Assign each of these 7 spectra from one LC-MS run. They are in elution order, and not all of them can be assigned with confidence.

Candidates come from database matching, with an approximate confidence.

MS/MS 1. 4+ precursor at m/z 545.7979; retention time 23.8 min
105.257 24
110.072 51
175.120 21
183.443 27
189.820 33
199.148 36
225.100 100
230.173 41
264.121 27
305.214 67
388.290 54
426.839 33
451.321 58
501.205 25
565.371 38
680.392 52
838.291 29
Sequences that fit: not identified
Observed mass: 2179.162 Da

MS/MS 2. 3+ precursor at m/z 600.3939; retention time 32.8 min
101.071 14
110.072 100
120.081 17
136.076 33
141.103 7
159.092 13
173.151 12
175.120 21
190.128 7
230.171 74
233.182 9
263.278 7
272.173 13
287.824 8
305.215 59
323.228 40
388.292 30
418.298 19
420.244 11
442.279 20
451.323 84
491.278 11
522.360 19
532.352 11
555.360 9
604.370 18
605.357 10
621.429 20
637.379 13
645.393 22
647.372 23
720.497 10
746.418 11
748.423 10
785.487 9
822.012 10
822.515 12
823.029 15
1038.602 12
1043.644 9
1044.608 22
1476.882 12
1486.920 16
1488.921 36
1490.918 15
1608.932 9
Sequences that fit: {"(tmtpro)-LNDK(tmtpro)VGLK(tmtpro)": "95%"}
Calculated monoisotopic mass: 1798.1498 Da; Mass error: +5.6 ppm; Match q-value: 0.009; Observed mass: 1798.160 Da
Peaks accounted for:
451.323	y1
621.429	y3
720.497	y4
418.298	b1
647.372	b3
305.215	tag ion

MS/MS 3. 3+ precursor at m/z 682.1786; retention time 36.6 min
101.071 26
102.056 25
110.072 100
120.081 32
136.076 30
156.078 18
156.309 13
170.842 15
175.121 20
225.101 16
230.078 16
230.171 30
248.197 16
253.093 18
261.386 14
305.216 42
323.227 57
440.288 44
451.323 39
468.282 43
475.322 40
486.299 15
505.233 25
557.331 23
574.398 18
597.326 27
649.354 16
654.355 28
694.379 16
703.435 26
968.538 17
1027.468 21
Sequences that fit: no confident match
Observed mass: 2043.514 Da

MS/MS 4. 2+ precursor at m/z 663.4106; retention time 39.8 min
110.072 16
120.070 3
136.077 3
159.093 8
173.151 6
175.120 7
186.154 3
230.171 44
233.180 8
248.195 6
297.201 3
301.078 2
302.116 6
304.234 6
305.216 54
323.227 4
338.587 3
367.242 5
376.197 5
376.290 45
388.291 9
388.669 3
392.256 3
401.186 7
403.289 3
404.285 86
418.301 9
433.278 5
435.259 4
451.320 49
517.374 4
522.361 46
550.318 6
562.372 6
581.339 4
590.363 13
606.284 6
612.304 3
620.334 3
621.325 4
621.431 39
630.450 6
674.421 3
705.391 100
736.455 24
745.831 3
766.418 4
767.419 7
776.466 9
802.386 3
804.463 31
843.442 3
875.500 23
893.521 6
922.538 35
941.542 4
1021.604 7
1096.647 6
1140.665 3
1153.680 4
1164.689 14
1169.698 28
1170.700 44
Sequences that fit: no confident match
Observed mass: 1324.807 Da

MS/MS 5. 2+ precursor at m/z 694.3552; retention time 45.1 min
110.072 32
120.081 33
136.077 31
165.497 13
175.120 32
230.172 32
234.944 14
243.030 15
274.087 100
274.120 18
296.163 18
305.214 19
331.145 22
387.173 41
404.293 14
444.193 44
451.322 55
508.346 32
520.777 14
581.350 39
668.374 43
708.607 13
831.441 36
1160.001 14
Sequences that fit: {"(ac)-AC(cam)LGLYC(cam)GK(tmtpro)": "95%"}
Calculated monoisotopic mass: 1386.6960 Da; Mass error: -0.1 ppm; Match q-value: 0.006; Source protein: JNK1/MAPK8-associated membrane protein (Jkamp, Q8BI36); Protein positions: 8-16; Species: Mus musculus; Observed mass: 1386.696 Da
Peaks accounted for:
451.322	y1
508.346	y2
668.374	y3
831.441	y4
274.087	b2
387.173	b3
444.193	b4
331.145	C(cam)LG internal
136.077	imm(Y)
305.214	tag ion

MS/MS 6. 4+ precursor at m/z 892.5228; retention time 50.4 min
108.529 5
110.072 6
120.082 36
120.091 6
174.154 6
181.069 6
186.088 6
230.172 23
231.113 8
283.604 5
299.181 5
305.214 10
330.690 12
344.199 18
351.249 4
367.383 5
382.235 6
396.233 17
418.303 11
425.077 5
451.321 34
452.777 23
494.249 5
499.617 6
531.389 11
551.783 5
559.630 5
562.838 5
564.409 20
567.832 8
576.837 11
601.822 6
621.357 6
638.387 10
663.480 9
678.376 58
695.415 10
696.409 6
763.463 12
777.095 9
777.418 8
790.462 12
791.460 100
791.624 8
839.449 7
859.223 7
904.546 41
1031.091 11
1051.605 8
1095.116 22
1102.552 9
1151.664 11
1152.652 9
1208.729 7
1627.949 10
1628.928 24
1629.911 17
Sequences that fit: no peptide assigned
Observed mass: 3566.062 Da

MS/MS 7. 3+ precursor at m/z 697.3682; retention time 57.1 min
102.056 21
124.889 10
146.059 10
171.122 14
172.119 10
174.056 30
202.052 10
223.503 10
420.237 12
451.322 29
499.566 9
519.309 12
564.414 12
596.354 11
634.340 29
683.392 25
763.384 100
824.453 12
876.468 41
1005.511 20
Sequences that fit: none found
Observed mass: 2089.083 Da

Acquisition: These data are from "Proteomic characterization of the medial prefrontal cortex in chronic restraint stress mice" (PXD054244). organism=Mus musculus. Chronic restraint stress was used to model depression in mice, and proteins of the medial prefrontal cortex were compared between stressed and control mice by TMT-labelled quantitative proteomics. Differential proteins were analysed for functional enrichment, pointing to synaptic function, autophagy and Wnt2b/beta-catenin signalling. Recorded for this sample: material: medial prefrontal cortex. Enzyme: trypsin. Analysis was carried out on Orbitrap Fusion Lumos.